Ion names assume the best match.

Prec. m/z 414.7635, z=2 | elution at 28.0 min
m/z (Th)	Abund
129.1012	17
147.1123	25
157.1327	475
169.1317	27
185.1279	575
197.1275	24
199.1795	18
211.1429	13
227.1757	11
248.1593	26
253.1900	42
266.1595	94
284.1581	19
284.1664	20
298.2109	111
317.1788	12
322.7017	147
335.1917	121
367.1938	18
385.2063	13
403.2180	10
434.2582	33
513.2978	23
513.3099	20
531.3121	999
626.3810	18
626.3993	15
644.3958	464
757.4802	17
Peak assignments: 147.1123: y1, 248.1593: y2, 335.1917: y3, 434.2582: y4, 531.3121: y5, 266.1595: y5 2+, 644.3958: y6, 322.7017: y6 2+, 757.4802: y7, 185.1279: b2, 298.2109: b3, 129.1012: y1-H2O, 317.1788: y3-H2O, 513.2978: y5-H2O, 626.3810: y6-H2O, 157.1327: a2, 169.1317: int PV-CO, 197.1275: int PV, 199.1795: int LL-CO, 211.1429: int LP, 227.1757: int LL, 284.1581: int PVS, 385.2063: int PVST
Leading candidate: ALLPVSTK
ID confidence: 99%
Not ruled out: -
Chemical formula: C38H69N9O11 | Precursor error: +1.0 ppm | Matched intensity: 96% | Observed mass: 827.512 Da | Order not fixed by the main ion series: none

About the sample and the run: Sample: Vitis vinifera. For digestion, trypsin was used. Recorded on TripleTOF 6600.